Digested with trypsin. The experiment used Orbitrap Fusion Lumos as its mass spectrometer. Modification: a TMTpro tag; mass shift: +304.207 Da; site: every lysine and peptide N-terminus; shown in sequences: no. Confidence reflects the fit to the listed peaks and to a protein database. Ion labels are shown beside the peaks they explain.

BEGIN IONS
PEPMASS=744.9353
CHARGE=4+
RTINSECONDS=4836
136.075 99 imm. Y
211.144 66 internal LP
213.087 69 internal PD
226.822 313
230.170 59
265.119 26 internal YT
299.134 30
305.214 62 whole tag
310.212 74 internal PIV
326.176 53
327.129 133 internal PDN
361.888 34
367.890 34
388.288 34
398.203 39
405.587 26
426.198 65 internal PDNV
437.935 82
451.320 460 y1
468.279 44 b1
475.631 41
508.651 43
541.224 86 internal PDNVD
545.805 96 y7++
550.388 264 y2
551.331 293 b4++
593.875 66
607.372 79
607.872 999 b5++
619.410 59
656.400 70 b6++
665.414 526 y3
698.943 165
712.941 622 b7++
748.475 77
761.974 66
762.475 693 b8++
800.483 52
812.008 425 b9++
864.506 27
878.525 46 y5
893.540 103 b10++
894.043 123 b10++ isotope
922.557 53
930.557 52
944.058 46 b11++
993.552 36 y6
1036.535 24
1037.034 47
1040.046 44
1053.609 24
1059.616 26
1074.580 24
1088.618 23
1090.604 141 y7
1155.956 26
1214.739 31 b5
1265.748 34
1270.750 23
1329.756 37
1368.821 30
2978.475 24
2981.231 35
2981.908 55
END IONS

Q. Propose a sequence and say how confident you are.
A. YNSKLPIVVYTPDNVDVK
Probability correct: 0.99